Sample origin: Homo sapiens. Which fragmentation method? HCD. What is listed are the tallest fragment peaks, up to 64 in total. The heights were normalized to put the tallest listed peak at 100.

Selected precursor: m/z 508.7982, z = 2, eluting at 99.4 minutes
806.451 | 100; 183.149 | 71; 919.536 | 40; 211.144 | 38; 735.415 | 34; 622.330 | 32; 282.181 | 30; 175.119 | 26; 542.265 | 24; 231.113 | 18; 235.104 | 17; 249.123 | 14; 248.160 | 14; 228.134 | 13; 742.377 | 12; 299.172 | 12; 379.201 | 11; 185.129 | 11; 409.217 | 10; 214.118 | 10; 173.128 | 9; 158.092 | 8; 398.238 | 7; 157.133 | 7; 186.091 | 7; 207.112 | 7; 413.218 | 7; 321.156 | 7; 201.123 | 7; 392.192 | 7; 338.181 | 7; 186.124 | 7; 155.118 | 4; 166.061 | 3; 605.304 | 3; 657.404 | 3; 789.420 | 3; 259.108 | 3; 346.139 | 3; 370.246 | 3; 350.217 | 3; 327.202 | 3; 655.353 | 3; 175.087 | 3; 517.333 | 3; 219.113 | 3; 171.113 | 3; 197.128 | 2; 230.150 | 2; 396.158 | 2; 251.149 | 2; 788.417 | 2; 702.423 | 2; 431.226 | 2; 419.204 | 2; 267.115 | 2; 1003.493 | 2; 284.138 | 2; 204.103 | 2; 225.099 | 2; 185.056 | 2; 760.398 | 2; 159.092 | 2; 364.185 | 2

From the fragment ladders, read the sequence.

The precursor ion at m/z 508.7982 carries charge 2+, so its neutral mass is 1015.582 Da.

y series (read from the C-terminus; start 19.018, water plus a proton):
y1 175.119: +156.101 = R
y2 338.181: +163.062 = Y
y3 409.217: +71.036 = A
y5 622.330: +213.113 = possibly G + R, or N + V (order not shown)
y6 735.415: +113.085 = L/I
y7 806.451: +71.036 = A
y8 919.536: +113.085 = L/I
MH+ - last y ion: 97.05 = P

We read the b series from the N-terminus, starting from a proton (1.007):
b2 211.144: +210.137 = possibly L/I + P (order not shown)
b3 282.181: +71.037 = A

Reading, N- to C-terminus: PLAL[213.113]AYR (unresolved stretches are given as masses). L is written for L/I.

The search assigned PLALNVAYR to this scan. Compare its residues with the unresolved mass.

NV weighs 213.111, for the gap of 213.113.
Total: 1015.581 Da calculated, 1015.582 Da from the precursor.

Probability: 0.99
Marked peaks: 175.119 y1 | 338.181 y2 | 409.217 y3 | 622.330 y5 | 735.415 y6 | 806.451 y7 | 919.536 y8 | 211.144 b2 | 282.181 b3 | 158.092 y1-NH3 | 321.156 y2-NH3 | 392.192 y3-NH3 | 605.304 y5-NH3 | 789.420 y7-NH3 | 183.149 a2 | 157.133 internal LA-CO | 171.113 internal VA | 185.129 internal LA | 186.124 internal NV-CO | 214.118 internal NV | 228.134 internal LN | 299.172 internal ALN | 327.202 internal LNV | 398.238 internal ALNV